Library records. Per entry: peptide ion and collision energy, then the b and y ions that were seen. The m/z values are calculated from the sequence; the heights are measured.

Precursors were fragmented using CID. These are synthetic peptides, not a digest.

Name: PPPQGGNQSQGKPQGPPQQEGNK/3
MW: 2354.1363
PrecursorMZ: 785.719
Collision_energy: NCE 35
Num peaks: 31
318.177 9 y3
420.224 9 b4
447.220 6 y4
477.246 3 b5
575.278 3 y5
590.291 36 y11²⁺
637.318 6 b13²⁺
648.310 9 b7
654.339 12 y12²⁺
682.849 21 y13²⁺
701.347 3 b14²⁺
703.337 3 y6
729.858 6 b15²⁺
746.879 6 y14²⁺
776.369 12 b8
863.401 6 b9
890.940 6 b18²⁺
897.442 24 y8
939.956 6 y18²⁺
954.464 27 y9
968.467 30 y19²⁺
991.459 24 b10
1019.490 15 b20²⁺
1032.496 6 y20²⁺
1048.481 18 b11
1081.023 100 y21²⁺
1082.522 73 y10
1105.023 18 b22²⁺
1129.549 12 y22²⁺
1176.576 15 b12
1179.575 73 y11

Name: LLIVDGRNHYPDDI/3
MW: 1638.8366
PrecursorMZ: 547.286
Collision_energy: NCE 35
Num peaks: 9
227.175 7 b2
459.209 2 y4
509.793 2 b9²⁺
601.265 2 y10²⁺
650.799 13 y11²⁺
697.365 2 b12²⁺
707.341 100 y12²⁺
754.878 18 b13²⁺
763.884 8 y13²⁺

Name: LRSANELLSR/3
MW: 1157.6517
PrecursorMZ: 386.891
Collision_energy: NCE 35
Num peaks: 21
175.119 2 y1
188.121 3 y3²⁺
244.663 8 y4²⁺
262.151 21 y2
270.192 2 b2
271.656 4 b5²⁺
309.184 2 y5²⁺
336.177 20 b6²⁺
357.224 3 b3
366.206 3 y6²⁺
375.235 100 y3
392.719 8 b7²⁺
428.262 2 b4
449.261 13 b8²⁺
488.319 13 y4
492.777 1 b9²⁺
523.291 1 y9²⁺
542.305 3 b5
617.362 2 y5
671.347 18 b6
784.431 3 b7

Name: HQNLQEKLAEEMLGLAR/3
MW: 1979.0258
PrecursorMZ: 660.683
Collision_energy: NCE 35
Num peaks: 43
246.156 10 y2
247.130 6 b4²⁺
265.176 1 y5²⁺
266.125 13 b2
311.159 6 b5²⁺
330.697 6 y6²⁺
359.240 10 y3
375.680 4 b6²⁺
380.168 6 b3
395.218 6 y7²⁺
416.262 67 y4
439.728 13 b7²⁺
459.739 7 y8²⁺
493.252 16 b4
495.258 13 y9²⁺
496.270 61 b8²⁺
529.346 66 y5
531.788 28 b9²⁺
551.800 13 y10²⁺
596.309 31 b10²⁺
615.847 30 y11²⁺
621.310 37 b5
660.386 1 y6
680.369 12 y12²⁺
726.351 30 b12²⁺
744.398 18 y13²⁺
750.353 57 b6
782.893 52 b13²⁺
789.429 73 y7
800.940 19 y14²⁺
811.404 21 b14²⁺
857.961 100 y15²⁺
867.946 25 b15²⁺
878.448 30 b7
903.464 21 b16²⁺
918.471 64 y8
921.991 61 y16²⁺
989.508 82 y9
991.532 16 b8
1062.569 9 b9
1102.593 30 y10
1191.612 4 b10
1230.688 1 y11

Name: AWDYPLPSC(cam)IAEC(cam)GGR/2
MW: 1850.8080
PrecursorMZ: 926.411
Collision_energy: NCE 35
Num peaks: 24
373.151 17 b3
449.193 4 y4
536.214 10 b4
553.740 6 y10²⁺
578.235 5 y5
633.267 4 b5
649.272 11 y6
658.808 21 y12²⁺
740.340 32 y13²⁺
746.351 26 b6
762.356 3 y7
797.853 9 y14²⁺
890.893 2 y15²⁺
1009.419 2 y9
1090.466 2 b9
1106.472 100 y10
1203.550 6 b10
1219.556 7 y11
1274.587 3 b11
1316.609 88 y12
1403.630 3 b12
1479.672 4 y13
1563.661 1 b13
1594.699 3 y14